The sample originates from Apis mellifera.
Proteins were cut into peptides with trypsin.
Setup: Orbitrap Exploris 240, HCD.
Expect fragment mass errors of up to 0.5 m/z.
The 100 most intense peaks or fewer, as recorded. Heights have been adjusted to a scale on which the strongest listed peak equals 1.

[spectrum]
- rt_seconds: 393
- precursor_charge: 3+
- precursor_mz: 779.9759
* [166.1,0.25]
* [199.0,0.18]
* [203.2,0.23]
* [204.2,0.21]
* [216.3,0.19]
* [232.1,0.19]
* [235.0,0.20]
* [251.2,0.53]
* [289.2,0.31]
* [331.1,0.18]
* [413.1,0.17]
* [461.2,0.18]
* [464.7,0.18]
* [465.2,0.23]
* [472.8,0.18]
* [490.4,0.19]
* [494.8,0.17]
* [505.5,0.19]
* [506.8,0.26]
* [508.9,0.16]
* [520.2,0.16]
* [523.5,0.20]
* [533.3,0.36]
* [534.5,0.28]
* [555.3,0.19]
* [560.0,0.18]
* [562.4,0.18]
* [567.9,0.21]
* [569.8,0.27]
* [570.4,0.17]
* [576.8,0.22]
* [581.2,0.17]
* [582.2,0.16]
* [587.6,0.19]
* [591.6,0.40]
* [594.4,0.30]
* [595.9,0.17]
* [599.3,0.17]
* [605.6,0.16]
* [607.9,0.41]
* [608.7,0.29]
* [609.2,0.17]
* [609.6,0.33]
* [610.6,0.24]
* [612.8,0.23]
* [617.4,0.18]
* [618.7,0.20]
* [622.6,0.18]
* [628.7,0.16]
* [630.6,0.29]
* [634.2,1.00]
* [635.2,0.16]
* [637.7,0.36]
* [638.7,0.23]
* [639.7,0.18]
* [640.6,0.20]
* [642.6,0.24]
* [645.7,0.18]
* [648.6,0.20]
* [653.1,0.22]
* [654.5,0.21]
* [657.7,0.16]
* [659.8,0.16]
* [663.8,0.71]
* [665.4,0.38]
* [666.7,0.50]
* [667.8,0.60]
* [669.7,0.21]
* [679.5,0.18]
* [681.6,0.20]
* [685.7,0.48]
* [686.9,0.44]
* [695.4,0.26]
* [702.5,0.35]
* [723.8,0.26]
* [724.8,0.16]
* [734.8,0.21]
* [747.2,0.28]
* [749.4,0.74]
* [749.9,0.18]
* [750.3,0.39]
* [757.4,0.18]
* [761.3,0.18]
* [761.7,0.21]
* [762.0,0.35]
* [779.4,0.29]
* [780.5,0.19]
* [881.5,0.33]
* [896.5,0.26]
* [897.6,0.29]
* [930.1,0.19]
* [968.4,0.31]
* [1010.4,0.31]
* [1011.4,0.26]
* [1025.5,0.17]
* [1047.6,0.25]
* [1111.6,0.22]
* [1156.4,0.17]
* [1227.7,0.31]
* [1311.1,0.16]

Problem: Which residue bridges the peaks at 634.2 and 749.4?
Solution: Observed difference: 115.2. Matching residue: aspartate (D). Residue mass: 115.0.

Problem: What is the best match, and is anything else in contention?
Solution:
  LHTGNEDGGSGSDTNM(+15.99)DTDENR, confident

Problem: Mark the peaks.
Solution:
* 251.2 = b(2)
* 289.2 = y(2)
* 533.3 = y(4)
* 634.2 = y(5)
* 635.2 = y(5) iso1
* 685.7 = y(12)^2
* 749.4 = y(6)
* 881.5 = b(9)
* 896.5 = y(7)
* 968.4 = b(10)
* 1010.4 = y(8)
* 1025.5 = b(11) or b(20)^2
* 1111.6 = y(9)
* 1227.7 = b(13)